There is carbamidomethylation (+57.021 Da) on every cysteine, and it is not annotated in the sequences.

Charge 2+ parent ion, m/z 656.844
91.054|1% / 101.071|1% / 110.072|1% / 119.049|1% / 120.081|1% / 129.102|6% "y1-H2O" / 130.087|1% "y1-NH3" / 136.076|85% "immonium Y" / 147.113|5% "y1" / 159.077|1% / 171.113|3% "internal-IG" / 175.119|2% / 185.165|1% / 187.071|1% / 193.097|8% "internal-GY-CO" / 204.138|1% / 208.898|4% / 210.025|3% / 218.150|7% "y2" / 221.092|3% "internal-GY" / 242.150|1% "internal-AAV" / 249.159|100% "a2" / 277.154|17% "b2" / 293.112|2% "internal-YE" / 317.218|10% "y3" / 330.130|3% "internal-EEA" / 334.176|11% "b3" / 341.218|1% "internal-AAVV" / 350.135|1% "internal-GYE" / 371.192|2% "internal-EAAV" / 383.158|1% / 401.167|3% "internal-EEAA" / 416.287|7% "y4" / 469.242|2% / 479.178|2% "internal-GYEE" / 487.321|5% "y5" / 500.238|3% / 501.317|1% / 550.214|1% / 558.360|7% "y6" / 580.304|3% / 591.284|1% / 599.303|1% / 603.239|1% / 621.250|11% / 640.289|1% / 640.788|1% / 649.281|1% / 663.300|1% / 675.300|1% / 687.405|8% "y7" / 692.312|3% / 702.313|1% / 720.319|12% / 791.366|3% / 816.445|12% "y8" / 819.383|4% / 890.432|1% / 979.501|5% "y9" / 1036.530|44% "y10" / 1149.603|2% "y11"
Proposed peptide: YIGYEEAAVVAK [almost certain]
Chemical formula: C61H93N13O19
Calculated mass: 1311.6711 Da
Bond coverage: 11 of 11
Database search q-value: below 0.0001
Source protein: Fumarate hydratase class II (fumC, A0A9R0P5K4)
Position in protein: 411-422
Species: Amycolatopsis mediterranei
Observed mass: 1311.673 Da
Order taken from the database: none

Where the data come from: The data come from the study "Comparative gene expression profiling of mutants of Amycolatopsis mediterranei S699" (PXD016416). Sample: Amycolatopsis mediterranei S699. Cleavage enzyme: trypsin. Data were collected on Q Exactive.